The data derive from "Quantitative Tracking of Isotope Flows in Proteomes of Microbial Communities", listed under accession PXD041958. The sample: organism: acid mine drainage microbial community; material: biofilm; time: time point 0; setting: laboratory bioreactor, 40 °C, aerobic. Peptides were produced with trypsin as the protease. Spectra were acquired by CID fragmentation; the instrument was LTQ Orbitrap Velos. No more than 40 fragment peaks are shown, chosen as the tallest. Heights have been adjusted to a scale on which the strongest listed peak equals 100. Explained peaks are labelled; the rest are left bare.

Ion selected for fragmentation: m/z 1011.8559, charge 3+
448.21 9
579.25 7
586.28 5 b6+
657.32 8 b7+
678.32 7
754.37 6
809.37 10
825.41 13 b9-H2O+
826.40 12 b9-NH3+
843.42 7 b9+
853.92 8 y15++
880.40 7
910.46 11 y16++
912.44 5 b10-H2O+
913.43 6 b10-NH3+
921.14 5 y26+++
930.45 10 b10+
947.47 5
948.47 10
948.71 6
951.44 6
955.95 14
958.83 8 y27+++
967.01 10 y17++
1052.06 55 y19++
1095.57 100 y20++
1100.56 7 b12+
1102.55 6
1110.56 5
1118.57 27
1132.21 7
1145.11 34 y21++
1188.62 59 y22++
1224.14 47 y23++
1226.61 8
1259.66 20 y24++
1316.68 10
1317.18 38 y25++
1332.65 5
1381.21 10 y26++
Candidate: SALQN(deam)AASVSGLLLTTEVMICDIPEKEAK as its M+1 isotope
Reliability: 75%
Could also be: SALQ(deam)NAASVSGLLLTTEVMICDIPEKEAK as its M+1 isotope, 10%
Precursor neutral mass: 3032.546 Da (M+1 peak)